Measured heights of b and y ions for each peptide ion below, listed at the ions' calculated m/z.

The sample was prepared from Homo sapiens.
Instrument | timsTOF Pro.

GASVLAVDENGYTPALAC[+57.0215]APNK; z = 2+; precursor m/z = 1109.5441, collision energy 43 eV
(428.250 68) [b5]
(429.246 69) [y4]
(499.287 14) [b6]
(589.276 94) [y5]
(598.356 100) [b7]
(660.313 82) [y6]
(941.487 70) [y9]
(956.468 63) [b10]
(1042.535 37) [y10]
(1262.620 7) [y12]
(1505.705 33) [y14]

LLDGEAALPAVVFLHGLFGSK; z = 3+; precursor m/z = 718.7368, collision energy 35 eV
(342.202 55) [b3]
(528.266 56) [b5]
(670.341 64) [b7]
(686.393 84) [y13(2+)]
(742.935 100) [y14(2+)]
(745.399 64) [y7]
(778.453 86) [y15(2+)]
(783.425 28) [b8]
(813.972 78) [y16(2+)]
(964.517 20) [y19(2+)]
(1005.552 49) [y9]
(1149.651 54) [b12]

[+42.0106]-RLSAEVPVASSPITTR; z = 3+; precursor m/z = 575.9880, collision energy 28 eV
(381.211 48) [y7(2+)]
(564.325 48) [y11(2+)]
(570.306 57) [b11(2+)]
(628.846 38) [y12(2+)]
(664.364 100) [y13(2+)]
(761.415 43) [y7]
(931.521 72) [y9]

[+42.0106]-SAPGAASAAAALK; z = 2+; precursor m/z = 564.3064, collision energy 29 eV
(298.140 82) [b3]
(355.161 84) [b4]
(631.377 44) [y7]
(702.414 73) [y8]
(773.452 100) [y9]
(830.473 49) [y10]
(927.526 36) [y11]

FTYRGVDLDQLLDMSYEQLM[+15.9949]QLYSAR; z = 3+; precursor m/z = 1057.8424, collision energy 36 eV
(333.188 35) [y3]
(496.251 65) [y4]
(609.336 52) [y5]
(711.375 17) [b12(2+)]
(737.394 32) [y6]
(768.888 36) [b13(2+)]
(834.409 49) [b14(2+)]
(877.925 100) [b15(2+)]
(884.429 53) [y7]
(932.434 25) [y15(2+)]
(1053.006 31) [y17(2+)]
(1067.516 88) [b9]
(1254.615 46) [y10]
(1512.726 44) [y25(2+)]

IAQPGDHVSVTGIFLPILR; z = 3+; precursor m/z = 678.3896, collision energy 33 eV
(249.674 33) [y4(2+)]
(288.203 23) [y2]
(313.187 15) [b3]
(360.177 26) [b7(2+)]
(401.287 15) [y3]
(409.711 22) [b8(2+)]
(410.240 20) [b4]
(453.227 18) [b9(2+)]
(498.340 100) [y4]
(581.796 28) [b12(2+)]
(582.288 32) [b6]
(611.424 62) [y5]
(638.338 31) [b13(2+)]
(711.872 32) [b14(2+)]
(719.347 18) [b7]
(726.440 15) [y13(2+)]
(758.492 51) [y6]
(768.414 17) [b15(2+)]
(812.464 2) [y15(2+)]
(818.416 16) [b8]
(860.991 48) [y16(2+)]
(871.576 13) [y7]
(905.448 9) [b9]
(925.020 23) [y17(2+)]
(928.598 17) [y8]
(960.539 22) [y18(2+)]
(1004.516 17) [b10]
(1029.646 17) [y9]
(1105.564 17) [b11]
(1128.714 15) [y10]
(1162.585 26) [b12]
(1215.746 19) [y11]
(1275.669 9) [b13]
(1422.738 2) [b14]
(1451.873 11) [y13]

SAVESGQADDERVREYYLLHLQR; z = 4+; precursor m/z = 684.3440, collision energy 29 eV
(258.145 100) [b3]
(387.187 30) [b4]
(553.311 31) [y8(2+)]
(553.320 12) [y4]
(942.552 24) [y7]

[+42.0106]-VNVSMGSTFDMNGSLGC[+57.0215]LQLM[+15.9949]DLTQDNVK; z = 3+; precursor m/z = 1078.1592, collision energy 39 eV
(818.371 37) [b8]
(1079.504 9) [y9]
(1080.467 27) [b10]
(1211.507 100) [b11]
(1258.577 24) [y22(2+)]